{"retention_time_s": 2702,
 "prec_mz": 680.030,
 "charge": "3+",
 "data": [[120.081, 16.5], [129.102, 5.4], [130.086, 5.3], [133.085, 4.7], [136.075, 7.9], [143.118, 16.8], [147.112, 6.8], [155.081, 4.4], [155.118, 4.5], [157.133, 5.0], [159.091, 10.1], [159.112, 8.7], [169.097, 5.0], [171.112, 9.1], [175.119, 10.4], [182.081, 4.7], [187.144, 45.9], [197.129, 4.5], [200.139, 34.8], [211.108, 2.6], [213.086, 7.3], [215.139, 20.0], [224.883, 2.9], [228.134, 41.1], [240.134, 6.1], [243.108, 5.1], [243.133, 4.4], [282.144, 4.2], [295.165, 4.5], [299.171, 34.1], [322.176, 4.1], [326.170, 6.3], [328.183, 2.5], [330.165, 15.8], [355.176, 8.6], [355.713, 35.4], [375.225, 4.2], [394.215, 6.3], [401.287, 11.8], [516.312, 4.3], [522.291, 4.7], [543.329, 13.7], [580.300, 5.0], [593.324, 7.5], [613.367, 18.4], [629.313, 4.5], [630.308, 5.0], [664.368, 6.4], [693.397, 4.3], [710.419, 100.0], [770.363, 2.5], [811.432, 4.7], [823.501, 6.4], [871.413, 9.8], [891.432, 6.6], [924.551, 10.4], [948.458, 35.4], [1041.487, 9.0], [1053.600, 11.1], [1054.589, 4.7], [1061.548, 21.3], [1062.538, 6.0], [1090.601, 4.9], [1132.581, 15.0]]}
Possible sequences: {"TLDLGENQLETLPPDLLR picked at isotope +1": 0.50, "TLDLGEN(+0.98)QLETLPPDLLR": 0.25, "TLDLGENQ(+0.98)LETLPPDLLR": 0.15}
Protein: Leucine-rich alpha-2-glycoprotein (LRG1, P02750) | Taxon: Homo sapiens
Fragment matches, assuming the first: internal-LG-CO = 143.118; internal-LG = 171.112; y1 = 175.119; a2 = 187.144; b2-H2O = 197.129; internal-PD = 213.086; b2 = 215.139; internal-NQ = 243.108; internal-LE = 243.133; internal-PDL = 326.170; b3 = 330.165; y6(2+) = 355.713; y3 = 401.287; y4 = 516.312; y5 = 613.367; b6 = 629.313; y6-NH3 = 693.397; y6 = 710.419; y7 = 823.501; b8 = 871.413; y8 = 924.551; y9 = 1053.600

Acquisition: The sample derives from Homo sapiens. Conditions of this sample: material: urine; clinical group: healthy; extract: protein fraction (ultrafiltration retentate, digested); fraction: fraction 3-5; method: LC-MS/MS, Q Exactive. Fragmentation technique: HCD.